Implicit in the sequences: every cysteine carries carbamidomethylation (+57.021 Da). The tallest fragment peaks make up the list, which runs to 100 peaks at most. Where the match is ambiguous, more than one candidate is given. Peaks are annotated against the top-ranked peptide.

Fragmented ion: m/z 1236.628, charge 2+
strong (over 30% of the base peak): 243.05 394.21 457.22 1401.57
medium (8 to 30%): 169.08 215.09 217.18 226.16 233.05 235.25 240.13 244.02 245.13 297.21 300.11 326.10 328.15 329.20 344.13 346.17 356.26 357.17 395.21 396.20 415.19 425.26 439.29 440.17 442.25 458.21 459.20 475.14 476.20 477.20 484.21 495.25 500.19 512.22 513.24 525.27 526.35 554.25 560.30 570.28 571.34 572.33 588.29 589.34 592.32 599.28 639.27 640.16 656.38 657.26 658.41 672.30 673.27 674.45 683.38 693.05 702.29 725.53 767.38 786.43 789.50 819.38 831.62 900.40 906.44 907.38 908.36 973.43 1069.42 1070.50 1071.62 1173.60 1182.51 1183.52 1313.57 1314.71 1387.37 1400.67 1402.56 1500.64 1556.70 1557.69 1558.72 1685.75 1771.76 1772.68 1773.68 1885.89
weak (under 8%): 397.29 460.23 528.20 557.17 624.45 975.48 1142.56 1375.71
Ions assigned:
226.16  y2
297.21  y3
394.21  y4
525.27  y5
672.30  y6
819.38  y7
906.44  y8
1069.42  y9
1182.51  y10
1313.57  y11
657.26  y11^2+
1400.67  y12
1556.70  y14
1771.76  y16
243.05  b2
356.26  b3
457.22  b4
588.29  b5
973.43  b9
439.29  b4-18
570.28  b5-18
683.38  b6-18
1142.56  b11-17
215.09  a2
328.15  a3
560.30  a5
1375.71  a13
395.21  y4 M+1
589.34  b5 M+1
907.38  y8 M+1
1314.71  y11 M+1
Ranking:
* LEITMLSQGVSMLYSFFMPAAK[Label:13C(6)15N(2)]	secure
Modified residues: a heavy SILAC label on K22
Theoretical neutral mass: 2471.2394 Da
Bonds covered: 18 of 21
From protein: Ubiquitin-like modifier-activating enzyme 1 (UBA1, P22314)
Position in protein: 985-1006
Taxon: Homo sapiens
Measured neutral mass: 2471.241 Da
Order not fixed by the main ion series: L1-E2, S7-Q8, A21-K22

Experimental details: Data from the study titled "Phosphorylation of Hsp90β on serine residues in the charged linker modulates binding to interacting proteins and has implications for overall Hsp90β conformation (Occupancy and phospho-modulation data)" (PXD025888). The sample was sourced from Homo sapiens. MS/MS acquired on Orbitrap Fusion. Low-resolution MS/MS; allow 0.5 m/z on fragment masses.